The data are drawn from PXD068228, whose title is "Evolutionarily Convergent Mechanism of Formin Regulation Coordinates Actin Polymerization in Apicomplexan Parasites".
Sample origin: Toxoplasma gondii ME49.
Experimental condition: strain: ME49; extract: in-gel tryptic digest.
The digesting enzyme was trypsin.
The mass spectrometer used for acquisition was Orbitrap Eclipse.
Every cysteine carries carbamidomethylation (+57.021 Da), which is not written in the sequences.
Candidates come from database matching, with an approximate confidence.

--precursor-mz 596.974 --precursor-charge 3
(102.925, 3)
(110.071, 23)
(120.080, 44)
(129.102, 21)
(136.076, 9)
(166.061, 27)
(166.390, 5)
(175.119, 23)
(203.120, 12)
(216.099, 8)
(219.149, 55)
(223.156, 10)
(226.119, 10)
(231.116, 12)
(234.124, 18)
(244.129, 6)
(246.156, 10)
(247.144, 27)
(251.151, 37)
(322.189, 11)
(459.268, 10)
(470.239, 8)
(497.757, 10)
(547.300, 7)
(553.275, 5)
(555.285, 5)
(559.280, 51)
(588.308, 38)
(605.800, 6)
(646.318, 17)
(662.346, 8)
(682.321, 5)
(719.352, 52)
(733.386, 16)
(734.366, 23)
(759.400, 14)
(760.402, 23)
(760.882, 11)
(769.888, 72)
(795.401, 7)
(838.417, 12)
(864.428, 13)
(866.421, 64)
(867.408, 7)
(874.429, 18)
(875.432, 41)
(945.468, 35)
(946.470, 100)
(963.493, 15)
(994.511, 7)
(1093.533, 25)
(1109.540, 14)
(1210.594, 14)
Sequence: IHAGSLTDKFMENVAR [0.99]
Modified residues: none; Elemental formula: C77H125N23O24S; Share of listed intensity explained: 51%; Cleavages seen: 13 of 15; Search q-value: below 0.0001; Neutral mass: 1787.900 Da; Residues whose order the peaks leave open: G4-S5, N13-V14
What each peak is:
ion	m/z
y14^2	769.888
y7	866.421
y6	719.352
y15^3	559.280
F immonium	120.080
y5	588.308
b2	251.151
y1	175.119
H immonium	110.071
y13^2	734.366
y9	1109.540
y10	1210.594
y15^2	838.417
y14-H2O^2	760.882
b3	322.189
a2	223.156
y2	246.156
y8^2	497.757
y4	459.268
y11^2	662.346
internal AGS	216.099
y8	994.511
b8	795.401
internal DK	244.129
y10^2	605.800